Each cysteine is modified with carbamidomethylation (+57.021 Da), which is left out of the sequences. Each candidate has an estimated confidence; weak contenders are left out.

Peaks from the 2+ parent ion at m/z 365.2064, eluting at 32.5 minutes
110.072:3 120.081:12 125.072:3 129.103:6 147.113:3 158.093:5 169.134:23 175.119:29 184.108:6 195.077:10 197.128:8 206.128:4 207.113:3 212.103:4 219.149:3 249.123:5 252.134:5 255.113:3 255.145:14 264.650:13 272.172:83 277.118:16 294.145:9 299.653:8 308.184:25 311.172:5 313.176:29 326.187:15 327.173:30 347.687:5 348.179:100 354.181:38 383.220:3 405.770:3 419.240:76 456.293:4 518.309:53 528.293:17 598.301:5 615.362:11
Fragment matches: 175.119 y1 | 272.172 y2 | 419.240 y3 | 518.309 y4 | 615.362 y5 | 308.184 y5++ | 212.103 b2 | 311.172 b3 | 158.093 y1-NH3 | 255.145 y2-NH3 | 195.077 b2-NH3 | 294.145 b3-NH3 | 184.108 a2 | 169.134 internal PV-CO | 197.128 internal PV | 120.081 Imm-F
Possible identities:
1. NPVFPR (confidence 99%)
Modified residues: none
Chemical formula: C34H52N10O8
Mass error: +1.8 ppm
Intensity explained: 54%
Cleavages seen: 5 of 5
Species: Homo sapiens
Neutral mass: 728.398 Da
Residues whose order the peaks leave open: none

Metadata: Biological source: Homo sapiens. Cleaved with trypsin. Peptide fragmentation: HCD.